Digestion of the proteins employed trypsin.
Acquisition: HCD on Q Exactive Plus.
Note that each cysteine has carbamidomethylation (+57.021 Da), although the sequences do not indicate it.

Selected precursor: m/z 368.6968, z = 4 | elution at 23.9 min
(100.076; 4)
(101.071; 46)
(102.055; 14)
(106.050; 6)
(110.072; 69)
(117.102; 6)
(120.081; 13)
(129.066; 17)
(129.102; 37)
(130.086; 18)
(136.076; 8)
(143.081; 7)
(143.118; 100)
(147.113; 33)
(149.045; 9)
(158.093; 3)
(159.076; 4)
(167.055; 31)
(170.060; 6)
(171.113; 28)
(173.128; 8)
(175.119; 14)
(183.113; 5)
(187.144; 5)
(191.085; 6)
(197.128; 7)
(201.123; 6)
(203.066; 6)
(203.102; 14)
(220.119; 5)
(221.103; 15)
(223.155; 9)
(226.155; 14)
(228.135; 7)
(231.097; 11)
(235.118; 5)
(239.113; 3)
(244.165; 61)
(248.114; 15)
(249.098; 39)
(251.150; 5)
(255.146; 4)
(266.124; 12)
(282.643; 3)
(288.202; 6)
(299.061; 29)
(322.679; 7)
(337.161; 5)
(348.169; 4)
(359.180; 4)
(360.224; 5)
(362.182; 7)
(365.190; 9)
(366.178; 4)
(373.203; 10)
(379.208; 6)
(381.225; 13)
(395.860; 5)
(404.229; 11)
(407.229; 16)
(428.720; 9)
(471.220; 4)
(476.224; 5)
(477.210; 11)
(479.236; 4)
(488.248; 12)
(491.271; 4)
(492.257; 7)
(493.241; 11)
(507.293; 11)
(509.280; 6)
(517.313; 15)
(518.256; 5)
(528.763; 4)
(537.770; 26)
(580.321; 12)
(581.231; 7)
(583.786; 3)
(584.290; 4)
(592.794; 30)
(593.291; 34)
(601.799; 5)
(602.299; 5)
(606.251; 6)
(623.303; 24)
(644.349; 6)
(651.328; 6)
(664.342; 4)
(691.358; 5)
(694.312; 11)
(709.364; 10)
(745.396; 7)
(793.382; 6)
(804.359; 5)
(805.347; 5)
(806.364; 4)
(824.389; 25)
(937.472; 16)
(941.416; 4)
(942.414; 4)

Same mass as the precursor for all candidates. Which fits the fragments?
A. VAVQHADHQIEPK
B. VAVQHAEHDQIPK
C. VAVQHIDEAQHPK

C = VAVQHIDEAQHPK. Series b and y, matched ions: 8 for A, 7 for B and 13 for C.

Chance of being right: 0.99
Identified fragments: y1 147.11 | y2 244.17 | y3 381.23 | y4 509.28 | y4^2 255.15 | y5 580.32 | y6 709.36 | y7 824.39 | y8 937.47 | y9^2 537.77 | y10^2 601.80 | y11^2 651.33 | b2 171.11 | y1-18 129.10 | y1-17 130.09 | y2-18 226.16 | y4-18 491.27 | y4-17 492.26 | y6-18 691.36 | y9-18^2 528.76 | y10-18^2 592.79 | y10-17^2 593.29 | b7-18 745.40 | b7-18^2 373.20 | a2 143.12 | int(HI-28) 223.16 | int(VQ) 228.14 | int(HP) 235.12 | int(HI) 251.15 | int(QH) 266.12 | int(AQH) 337.16 | int(HID) 366.18 | int(QHI) 379.21 | Q immonium 101.07 | E immonium 102.06 | H immonium 110.07 | y10^2 M+1 602.30